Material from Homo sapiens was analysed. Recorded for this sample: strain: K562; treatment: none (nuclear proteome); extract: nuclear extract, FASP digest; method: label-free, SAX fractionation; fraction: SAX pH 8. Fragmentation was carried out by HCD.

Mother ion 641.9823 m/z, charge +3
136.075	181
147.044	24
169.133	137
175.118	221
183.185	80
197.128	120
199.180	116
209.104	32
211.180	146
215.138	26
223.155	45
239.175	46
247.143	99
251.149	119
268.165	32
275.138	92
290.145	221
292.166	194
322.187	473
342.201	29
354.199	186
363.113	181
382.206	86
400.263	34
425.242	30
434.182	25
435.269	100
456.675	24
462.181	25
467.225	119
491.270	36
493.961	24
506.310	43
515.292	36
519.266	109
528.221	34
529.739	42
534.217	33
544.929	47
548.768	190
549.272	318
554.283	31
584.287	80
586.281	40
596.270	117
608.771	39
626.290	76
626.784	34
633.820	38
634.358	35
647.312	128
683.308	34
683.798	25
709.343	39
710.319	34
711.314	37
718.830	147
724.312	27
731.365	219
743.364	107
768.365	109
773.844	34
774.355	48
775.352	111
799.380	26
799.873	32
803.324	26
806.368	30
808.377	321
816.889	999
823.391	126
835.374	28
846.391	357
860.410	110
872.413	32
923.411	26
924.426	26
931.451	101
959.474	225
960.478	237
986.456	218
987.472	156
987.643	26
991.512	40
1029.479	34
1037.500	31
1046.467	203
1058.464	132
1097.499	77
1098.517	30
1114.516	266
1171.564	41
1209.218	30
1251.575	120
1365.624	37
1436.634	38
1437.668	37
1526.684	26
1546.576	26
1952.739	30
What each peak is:
m/z 175.118: y1 +R
m/z 467.225: y3 +YE
m/z 596.270: y4 +E
m/z 709.343: y5 +I
m/z 823.391: y6 +N
m/z 986.456: y7 +Y
m/z 1114.516: y8 +Q
m/z 1251.575: y9 +H
m/z 626.290: y9^2
m/z 1365.624: y10 +N
m/z 683.308: y10^2
m/z 718.830: y11^2 +A
m/z 768.365: y12^2 +V
m/z 816.889: y13^2 +P
m/z 544.929: y13^3
m/z 292.166: b2 +YK
m/z 806.368: y6-17
m/z 1097.499: y8-17
m/z 710.319: y11-17^2
m/z 808.377: y13-17^2
m/z 872.413: y14-17^2
m/z 275.138: b2-17
m/z 268.165: internal-PVA
m/z 382.206: internal-PVAN
m/z 519.266: internal-PVANH
m/z 136.075: immonium Y
Ranking:
1. YKPVANHQYNIEYER (confidence 99%)
Molecular formula: C87H126N24O26
Precursor error: -1.3 ppm
Bond coverage: 12 of 14
Source protein: General transcription factor IIF subunit 2 (GTF2F2, P13984)
Location: 153-167
Species: Homo sapiens
Precursor neutral mass: 1922.925 Da
Residues the ladder does not order: Y1-K2, Y13-E14
Further peaks fit a co-eluting peptide: IAHLAQIEDDR (2+, m/z 640.83): y2 290.145, b3 322.187, b4 435.269, b5 506.310, y4 534.217, y6 775.352, y7 846.391, y8 959.474